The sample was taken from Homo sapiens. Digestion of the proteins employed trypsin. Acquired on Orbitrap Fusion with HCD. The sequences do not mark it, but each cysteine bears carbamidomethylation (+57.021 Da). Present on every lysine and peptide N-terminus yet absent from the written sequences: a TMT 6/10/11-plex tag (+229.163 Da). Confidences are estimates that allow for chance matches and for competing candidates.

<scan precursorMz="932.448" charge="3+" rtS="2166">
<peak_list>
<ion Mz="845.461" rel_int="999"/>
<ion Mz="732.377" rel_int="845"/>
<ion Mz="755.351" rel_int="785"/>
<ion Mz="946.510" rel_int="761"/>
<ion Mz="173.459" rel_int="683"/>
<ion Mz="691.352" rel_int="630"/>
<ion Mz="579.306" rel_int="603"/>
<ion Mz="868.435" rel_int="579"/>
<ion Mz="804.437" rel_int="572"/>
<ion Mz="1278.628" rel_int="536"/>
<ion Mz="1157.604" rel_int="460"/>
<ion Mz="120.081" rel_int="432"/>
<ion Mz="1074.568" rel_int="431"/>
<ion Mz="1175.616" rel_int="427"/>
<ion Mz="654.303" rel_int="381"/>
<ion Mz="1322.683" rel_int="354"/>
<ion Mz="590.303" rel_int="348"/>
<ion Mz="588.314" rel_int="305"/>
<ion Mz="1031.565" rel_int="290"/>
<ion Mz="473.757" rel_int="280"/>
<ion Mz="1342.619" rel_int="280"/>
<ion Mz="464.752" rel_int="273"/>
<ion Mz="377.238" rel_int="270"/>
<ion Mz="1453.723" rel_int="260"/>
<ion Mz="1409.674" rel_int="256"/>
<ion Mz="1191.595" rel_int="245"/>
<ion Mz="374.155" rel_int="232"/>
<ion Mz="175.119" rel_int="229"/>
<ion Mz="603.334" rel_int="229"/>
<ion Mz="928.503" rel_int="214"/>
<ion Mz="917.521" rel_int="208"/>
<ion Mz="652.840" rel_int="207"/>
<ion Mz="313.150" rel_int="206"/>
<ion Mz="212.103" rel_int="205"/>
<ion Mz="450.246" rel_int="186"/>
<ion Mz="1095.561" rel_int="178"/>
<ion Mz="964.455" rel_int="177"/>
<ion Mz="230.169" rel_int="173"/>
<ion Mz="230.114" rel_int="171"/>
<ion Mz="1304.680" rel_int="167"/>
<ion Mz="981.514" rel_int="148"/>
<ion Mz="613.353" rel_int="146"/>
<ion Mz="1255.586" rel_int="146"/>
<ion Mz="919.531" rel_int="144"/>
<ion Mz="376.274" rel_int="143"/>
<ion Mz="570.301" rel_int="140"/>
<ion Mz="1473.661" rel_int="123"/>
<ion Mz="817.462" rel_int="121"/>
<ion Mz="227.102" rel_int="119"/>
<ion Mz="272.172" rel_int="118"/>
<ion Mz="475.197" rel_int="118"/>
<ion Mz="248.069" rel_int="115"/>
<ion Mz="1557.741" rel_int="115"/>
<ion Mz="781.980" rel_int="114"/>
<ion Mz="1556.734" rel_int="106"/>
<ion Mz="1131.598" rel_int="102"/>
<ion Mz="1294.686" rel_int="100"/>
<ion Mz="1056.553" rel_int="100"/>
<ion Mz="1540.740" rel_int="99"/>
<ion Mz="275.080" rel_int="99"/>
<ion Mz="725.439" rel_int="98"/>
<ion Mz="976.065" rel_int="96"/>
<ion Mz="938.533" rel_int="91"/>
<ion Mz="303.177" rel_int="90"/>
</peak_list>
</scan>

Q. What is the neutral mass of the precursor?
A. 2794.322 Da [(m/z − 1.00728) × 3].

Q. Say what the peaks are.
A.
- 175.119: y1
- 303.177: y2
- 450.246: y3
- 654.303: y5
- 755.351: y6
- 868.435: y7
- 981.514: y8
- 1095.561: y9
- 1255.586: y10
- 1342.619: y11
- 1473.661: y12
- 377.238: b1
- 603.334: b3
- 732.377: b4
- 845.461: b5
- 946.510: b6
- 1074.568: b7
- 1175.616: b8
- 1322.683: b9
- 1453.723: b10
- 590.303: y5-CH4SO
- 691.352: y6-CH4SO
- 804.437: y7-CH4SO
- 917.521: y8-CH4SO
- 1031.565: y9-CH4SO
- 1191.595: y10-CH4SO
- 1278.628: y11-CH4SO
- 1409.674: y12-CH4SO
- 1556.734: y13-CH4SO
- 928.503: b6-H2O
- 1056.553: b7-H2O
- 1157.604: b8-H2O
- 1304.680: b9-H2O
- 817.462: a5
- 1294.686: a9
- 212.103: internal TQ-H2O
- 227.102: internal PE
- 230.114: internal TQ
- 248.069: internal SC
- 275.080: internal CN
- 475.197: internal SCNL
- 120.081: F immonium
- 230.169: whole tag
- 1557.741: y13-CH4SO+i

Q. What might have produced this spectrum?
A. FPEELTQTFMSCNLITGM(ox)FQR
How sure: fairly confident, 90%

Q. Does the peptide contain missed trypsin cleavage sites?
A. None were missed.

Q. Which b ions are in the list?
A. b1, b3, b4, b5, b6, b7, b8, b9 and b10.